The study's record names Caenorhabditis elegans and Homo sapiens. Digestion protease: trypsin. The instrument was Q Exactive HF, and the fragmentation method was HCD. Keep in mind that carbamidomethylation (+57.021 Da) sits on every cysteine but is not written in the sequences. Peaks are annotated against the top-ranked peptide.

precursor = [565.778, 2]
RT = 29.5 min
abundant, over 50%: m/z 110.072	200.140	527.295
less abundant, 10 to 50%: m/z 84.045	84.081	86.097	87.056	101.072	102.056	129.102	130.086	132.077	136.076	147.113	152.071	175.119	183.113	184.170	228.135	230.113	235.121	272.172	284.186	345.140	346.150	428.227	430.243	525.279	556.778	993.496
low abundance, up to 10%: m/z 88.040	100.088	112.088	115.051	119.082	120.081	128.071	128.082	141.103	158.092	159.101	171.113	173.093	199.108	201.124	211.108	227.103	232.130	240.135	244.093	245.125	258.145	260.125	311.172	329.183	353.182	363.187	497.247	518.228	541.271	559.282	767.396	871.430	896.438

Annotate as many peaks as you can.
84.045 is immonium E-H2O, 84.081 is immonium K-NH3, 86.097 is immonium L/I, 101.072 is immonium Q, 102.056 is immonium E, 110.072 is immonium H, 129.102 is y1-H2O, 130.086 is y1-NH3, 136.076 is immonium Y, 147.113 is y1, 235.121 is b2, 258.145 is y2-H2O, 311.172 is QLS-H2O internal, 329.183 is QLS internal, 346.150 is b3-H2O, 363.187 is y3, 497.247 is y8^2, 518.228 is PEYQ internal, 556.778 is p-H2O^2, 767.396 is y6, 896.438 is y7, 993.496 is y8

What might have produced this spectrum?
  HPEYQLSEK (high)

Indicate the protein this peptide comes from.
Endoplasmic reticulum lectin 1 (CELE_Y105E8A.2, Q9NF22, Caenorhabditis elegans), residues 234 to 242.